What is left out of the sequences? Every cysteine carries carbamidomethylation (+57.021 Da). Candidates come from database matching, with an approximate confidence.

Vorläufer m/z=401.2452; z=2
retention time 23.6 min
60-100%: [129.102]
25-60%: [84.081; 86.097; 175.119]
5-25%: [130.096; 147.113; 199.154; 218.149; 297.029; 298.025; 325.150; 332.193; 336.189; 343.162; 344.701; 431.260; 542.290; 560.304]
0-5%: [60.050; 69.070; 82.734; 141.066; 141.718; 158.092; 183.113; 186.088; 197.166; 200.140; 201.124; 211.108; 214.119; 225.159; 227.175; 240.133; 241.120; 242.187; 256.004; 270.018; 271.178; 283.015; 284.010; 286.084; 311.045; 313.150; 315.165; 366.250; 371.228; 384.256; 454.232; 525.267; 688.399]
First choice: IKEVNAK
Estimated confidence: 99%
Elemental formula: C35H64N10O11
Mass error: +0.3 ppm
Share of listed intensity explained: 72%
Cleavages seen: 6 of 6
Source protein: Small ribosomal subunit protein bS1 (rpsA, Q8CWR9)
Position in protein: 158-164
Neutral mass: 800.476 Da
Order not shown by the fragments: none
Ion assignments:
immonium K-NH3 84.081
immonium L/I 86.097
y1-H2O 129.102
y1 147.113
y2-H2O 200.140
y2-NH3 201.124
y2 218.149
b2-NH3 225.159
b2 242.187
y3-NH3 315.165
int(EVN-H2O) 325.150
y3 332.193
y6-NH3^2+ 336.189
int(EVN) 343.162
y6^2+ 344.701
b3 371.228
y4 431.260
y5-H2O 542.290
y5 560.304
y6 688.399

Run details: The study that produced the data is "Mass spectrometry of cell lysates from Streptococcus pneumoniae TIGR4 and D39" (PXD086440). Species in the dataset: Streptococcus pneumoniae TIGR4 and Streptococcus pneumoniae D39. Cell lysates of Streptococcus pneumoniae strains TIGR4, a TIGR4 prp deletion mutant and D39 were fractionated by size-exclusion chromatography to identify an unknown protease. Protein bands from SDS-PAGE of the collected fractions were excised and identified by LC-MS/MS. Peptides were produced with trypsin as the protease. Instrument for these spectra: Q Exactive HF.